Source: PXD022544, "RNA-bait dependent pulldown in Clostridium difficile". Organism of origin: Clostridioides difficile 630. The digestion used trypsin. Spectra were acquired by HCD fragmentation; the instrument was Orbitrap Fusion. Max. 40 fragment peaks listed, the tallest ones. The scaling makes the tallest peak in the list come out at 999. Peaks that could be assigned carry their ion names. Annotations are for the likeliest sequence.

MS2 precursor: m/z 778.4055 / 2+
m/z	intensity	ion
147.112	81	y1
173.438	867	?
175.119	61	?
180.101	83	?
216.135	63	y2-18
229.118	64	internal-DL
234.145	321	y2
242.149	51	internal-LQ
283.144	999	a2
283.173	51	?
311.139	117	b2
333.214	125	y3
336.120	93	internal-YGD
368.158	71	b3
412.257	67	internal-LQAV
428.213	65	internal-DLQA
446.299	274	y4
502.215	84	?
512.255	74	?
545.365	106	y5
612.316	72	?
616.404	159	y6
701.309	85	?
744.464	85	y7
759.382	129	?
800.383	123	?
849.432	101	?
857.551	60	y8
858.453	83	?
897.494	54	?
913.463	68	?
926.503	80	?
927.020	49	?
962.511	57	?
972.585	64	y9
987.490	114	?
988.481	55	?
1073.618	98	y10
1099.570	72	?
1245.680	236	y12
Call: FYGDTDLQAVLVSK
Confidence in the match: 0.99
Explained intensity: 58%; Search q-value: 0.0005; Protein match: Cell wall protein cwp22 (cwp22, Q183E7); Location: 565-578; Organism: Clostridioides difficile; Precursor neutral mass: 1554.796 Da; Residues whose order the peaks leave open: F1-Y2